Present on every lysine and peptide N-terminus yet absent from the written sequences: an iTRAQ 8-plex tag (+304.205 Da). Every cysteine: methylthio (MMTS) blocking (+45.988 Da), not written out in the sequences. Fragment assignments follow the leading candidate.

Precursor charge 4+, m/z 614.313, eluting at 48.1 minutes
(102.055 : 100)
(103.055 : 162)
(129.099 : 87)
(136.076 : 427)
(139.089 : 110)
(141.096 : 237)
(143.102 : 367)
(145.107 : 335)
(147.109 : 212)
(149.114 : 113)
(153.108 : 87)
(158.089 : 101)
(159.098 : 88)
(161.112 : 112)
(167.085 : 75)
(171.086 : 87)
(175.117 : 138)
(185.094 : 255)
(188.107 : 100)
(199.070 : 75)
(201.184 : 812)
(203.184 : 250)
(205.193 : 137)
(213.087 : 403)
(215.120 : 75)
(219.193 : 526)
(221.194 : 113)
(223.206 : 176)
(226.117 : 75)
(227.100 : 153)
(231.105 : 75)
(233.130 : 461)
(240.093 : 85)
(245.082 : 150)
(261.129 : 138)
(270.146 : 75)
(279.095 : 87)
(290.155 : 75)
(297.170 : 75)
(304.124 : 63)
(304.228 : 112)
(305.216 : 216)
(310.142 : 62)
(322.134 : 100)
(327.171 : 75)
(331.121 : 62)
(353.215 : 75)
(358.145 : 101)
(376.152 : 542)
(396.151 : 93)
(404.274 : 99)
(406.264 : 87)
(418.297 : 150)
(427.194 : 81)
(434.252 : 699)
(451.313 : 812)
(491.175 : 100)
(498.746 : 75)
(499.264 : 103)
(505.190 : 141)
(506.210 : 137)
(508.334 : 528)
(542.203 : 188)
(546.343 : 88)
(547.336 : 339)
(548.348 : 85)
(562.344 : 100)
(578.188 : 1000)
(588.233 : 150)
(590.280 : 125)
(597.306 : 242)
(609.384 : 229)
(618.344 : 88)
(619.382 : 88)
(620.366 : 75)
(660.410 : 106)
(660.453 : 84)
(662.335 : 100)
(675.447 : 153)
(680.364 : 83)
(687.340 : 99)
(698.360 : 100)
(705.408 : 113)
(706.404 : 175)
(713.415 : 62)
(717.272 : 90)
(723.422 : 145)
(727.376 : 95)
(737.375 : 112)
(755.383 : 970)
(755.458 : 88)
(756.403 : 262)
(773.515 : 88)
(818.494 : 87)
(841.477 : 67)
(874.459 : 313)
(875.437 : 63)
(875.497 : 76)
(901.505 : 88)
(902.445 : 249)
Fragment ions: 102.06 (immonium E), 136.08 (immonium Y), 304.12 (YTG-H2O internal), 322.13 (YTG internal), 353.22 (y4-H2O++), 434.25 (b1), 451.31 (y1), 491.18 (DPYD internal), 505.19 (PYDE internal), 508.33 (y2), 597.31 (b2), 609.38 (y3), 662.34 (y9-NH3++), 698.36 (b3), 705.41 (y4-H2O), 706.40 (y4-NH3), 723.42 (y4), 737.38 (b4-H2O), 755.38 (b4), 818.49 (y5-H2O), 902.45 (b5)
Assignment: EYTGFPDPYDELNTGK (confidence 99%)
PTMs: only the fixed ones
Monoisotopic mass: 2453.2212 Da
Intensity explained: 30%
Backbone bonds with an ion: 9 of 15
Organism: Homo sapiens
Observed mass: 2453.223 Da

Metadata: The sample is from Homo sapiens. The sample: strain: Calu-3; material: cells. Digestion: trypsin. MS used: TripleTOF 5600.